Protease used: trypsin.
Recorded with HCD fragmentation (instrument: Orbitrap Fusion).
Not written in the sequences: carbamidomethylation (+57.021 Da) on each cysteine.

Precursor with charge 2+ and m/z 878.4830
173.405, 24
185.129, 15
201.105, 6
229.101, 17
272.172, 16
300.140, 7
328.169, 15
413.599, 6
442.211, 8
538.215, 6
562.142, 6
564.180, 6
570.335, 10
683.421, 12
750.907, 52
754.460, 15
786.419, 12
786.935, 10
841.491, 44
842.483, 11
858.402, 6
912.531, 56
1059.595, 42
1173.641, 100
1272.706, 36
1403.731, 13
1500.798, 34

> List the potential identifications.
1. IAAPMVNFASALNALPR [0.99]

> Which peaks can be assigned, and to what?
b2: 185.129
internal PM-CO: 201.105
internal PM: 229.101
y2: 272.172
internal APM: 300.140
internal PMV: 328.169
internal PMVN: 442.211
y5: 570.335
y6: 683.421
y14^2+: 750.907
y7: 754.460
y15^2+: 786.419
y8: 841.491
y9: 912.531
y10: 1059.595
y11: 1173.641
y12: 1272.706
y14: 1500.798

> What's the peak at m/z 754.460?
The signal at m/z 754.460 corresponds to y7, namely the last 7 residues (ALNALPR), charge 1+.

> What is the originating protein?
Large ribosomal subunit protein uL10 (rplJ, A0A0D8FWM3), residues 144 to 160.

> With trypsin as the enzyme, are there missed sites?
No site was missed.

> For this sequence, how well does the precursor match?
theoretical_mz=878.4824; error=+0.7 ppm.